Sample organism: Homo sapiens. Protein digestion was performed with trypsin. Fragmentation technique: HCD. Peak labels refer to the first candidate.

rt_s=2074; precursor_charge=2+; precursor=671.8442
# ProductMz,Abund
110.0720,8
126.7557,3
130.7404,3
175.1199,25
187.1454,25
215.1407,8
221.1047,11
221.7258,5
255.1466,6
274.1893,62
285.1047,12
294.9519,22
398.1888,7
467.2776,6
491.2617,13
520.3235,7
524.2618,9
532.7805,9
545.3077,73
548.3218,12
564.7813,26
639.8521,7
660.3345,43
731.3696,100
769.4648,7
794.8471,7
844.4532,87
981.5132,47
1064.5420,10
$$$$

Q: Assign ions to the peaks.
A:
H immonium: 110.07
y1: 175.12
a2: 187.15
b2: 215.14
y2: 274.19
int M(+15.99)H: 285.10
int LM(+15.99)H: 398.19
y9²⁺: 491.26
y10-CH4SO²⁺: 532.78
y5: 545.31
b5-CH4SO: 548.32
y10²⁺: 564.78
y6: 660.33
y7: 731.37
y8: 844.45
y9: 981.51

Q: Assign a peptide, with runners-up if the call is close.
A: TLM(+15.99)HLADAAEVR
Chance of being right: 99%

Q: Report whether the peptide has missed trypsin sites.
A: None were missed.

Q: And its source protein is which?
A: Protein lin-54 homolog (LIN54, Q6MZP7), residues 640 to 651.

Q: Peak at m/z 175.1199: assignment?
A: m/z 175.1199: y1, the last residue (R), charge 1+.

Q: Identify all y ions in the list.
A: y1, y2, y5, y6, y7, y8, y9 and y10.